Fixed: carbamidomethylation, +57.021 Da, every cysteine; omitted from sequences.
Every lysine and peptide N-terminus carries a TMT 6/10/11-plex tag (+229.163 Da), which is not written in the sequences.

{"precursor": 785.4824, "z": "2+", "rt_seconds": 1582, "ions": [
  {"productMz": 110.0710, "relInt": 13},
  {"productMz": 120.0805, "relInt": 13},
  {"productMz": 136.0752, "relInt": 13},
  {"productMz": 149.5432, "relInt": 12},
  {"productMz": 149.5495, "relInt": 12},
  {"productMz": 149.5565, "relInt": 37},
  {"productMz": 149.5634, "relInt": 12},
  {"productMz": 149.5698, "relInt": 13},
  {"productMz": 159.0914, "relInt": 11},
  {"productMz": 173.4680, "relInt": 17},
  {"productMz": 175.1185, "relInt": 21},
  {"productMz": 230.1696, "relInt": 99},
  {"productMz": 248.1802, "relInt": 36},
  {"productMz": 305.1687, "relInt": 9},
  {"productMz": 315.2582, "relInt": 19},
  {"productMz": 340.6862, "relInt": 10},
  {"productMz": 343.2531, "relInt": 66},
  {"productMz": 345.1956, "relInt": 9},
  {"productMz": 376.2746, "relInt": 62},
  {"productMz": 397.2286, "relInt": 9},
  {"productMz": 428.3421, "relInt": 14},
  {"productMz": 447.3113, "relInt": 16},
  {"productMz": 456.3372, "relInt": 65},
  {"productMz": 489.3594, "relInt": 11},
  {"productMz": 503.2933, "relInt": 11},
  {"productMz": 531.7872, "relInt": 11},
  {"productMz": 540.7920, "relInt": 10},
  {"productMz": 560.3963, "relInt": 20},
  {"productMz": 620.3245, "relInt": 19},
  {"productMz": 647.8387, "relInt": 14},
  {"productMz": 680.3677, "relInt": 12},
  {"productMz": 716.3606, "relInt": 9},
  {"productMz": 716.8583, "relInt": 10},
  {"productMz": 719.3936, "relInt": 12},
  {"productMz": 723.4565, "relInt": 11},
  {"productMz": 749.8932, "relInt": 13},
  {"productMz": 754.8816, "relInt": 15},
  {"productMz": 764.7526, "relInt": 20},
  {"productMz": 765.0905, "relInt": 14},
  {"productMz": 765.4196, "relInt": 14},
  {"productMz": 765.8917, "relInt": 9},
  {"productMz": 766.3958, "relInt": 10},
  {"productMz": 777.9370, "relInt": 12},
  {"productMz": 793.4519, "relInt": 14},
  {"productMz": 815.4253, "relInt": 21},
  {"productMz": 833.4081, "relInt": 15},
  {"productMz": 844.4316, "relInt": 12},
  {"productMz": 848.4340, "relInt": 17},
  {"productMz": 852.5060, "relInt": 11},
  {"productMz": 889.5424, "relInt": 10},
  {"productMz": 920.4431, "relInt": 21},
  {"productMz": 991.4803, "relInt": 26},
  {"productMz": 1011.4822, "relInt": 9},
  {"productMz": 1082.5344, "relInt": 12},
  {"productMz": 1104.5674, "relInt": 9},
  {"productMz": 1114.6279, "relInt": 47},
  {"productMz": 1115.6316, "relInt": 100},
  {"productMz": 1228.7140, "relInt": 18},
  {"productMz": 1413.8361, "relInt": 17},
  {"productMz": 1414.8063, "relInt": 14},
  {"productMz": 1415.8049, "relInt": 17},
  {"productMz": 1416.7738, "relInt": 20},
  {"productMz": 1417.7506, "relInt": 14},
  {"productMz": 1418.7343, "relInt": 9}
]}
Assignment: LIPEAEQLAK 99%
Modifications: only the fixed ones
Molecular formula: C66[13C]8H126N14[15N]2O20
Theoretical neutral mass: 1568.9543 Da
Precursor mass error: -2.6 ppm
Cleavages seen: 5 of 9
Taxon: Chaetomium thermophilum
Precursor neutral mass: 1568.950 Da
Residues the ladder does not order: P3-Q7
Ion assignments: cleaved tag 230.1696, b1 343.2531, b2 456.3372, y1 376.2746, y8 1114.6279, y3 560.3963, a1 315.2582, y2 447.3113, a2 428.3421

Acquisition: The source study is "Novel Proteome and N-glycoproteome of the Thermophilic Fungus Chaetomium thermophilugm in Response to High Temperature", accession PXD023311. This sample is of Thermochaetoides thermophila origin. Sample details: strain: CGMCC 3.17990; material: mycelium; medium: CCM medium; time: 3 days growth; temperature: 30, 50 and 55 °C mixed in one TMT set; fraction: 1. The digestion used trypsin. Instrument and fragmentation method: Q Exactive Plus, HCD.